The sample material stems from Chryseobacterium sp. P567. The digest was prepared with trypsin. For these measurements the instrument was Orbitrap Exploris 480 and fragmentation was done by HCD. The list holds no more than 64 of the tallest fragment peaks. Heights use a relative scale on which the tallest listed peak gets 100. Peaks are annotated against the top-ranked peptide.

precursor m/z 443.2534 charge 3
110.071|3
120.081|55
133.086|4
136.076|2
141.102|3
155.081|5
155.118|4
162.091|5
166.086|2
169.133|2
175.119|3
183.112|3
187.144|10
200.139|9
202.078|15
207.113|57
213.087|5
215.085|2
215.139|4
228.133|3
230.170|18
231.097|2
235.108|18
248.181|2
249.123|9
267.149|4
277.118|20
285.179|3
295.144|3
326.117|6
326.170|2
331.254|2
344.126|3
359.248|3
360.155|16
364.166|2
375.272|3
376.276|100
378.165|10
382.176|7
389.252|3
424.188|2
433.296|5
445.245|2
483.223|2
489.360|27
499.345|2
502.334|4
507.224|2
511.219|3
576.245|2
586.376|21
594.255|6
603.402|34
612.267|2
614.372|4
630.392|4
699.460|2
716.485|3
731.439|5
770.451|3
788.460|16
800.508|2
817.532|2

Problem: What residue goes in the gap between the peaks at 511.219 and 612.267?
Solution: The interval measures 101.048 and matches threonine (T), residue mass 101.048.

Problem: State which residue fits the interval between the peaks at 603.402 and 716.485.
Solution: The gap is 113.083, which matches leucine or isoleucine (L/I), residue mass 113.084.

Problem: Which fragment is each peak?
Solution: 376.28 is y1+, 207.11 is a2+, 120.08 is immonium F, 603.40 is y3+, 489.36 is y2+, 586.38 is y3-NH3+, 277.12 is int(FE), 230.17 is intact tag, 235.11 is b2+, 360.16 is int(FET-H2O), 378.17 is int(FET), 187.14 is int(TI-CO), 249.12 is int(FE-CO), 200.14 is int(IN-CO), 382.18 is b3+, 594.26 is b5-H2O+, 213.09 is int(ET-H2O), 267.15 is int(FF-CO), 215.14 is int(TI), 228.13 is int(IN), 295.14 is int(FF), 511.22 is b4+, 716.49 is y4+, 359.25 is y1-NH3+, 364.17 is b3-H2O+, 817.53 is y5+, 231.10 is int(ET), 800.51 is y5-NH3+, 483.22 is a4+, 424.19 is int(FFE), 612.27 is b5+, 699.46 is y4-NH3+

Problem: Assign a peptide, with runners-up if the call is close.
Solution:
1. SFFETINIK(tmt), probability 99%

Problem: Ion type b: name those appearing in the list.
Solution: b2, b3, b4 and b5.

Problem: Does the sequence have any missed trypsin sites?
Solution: None present.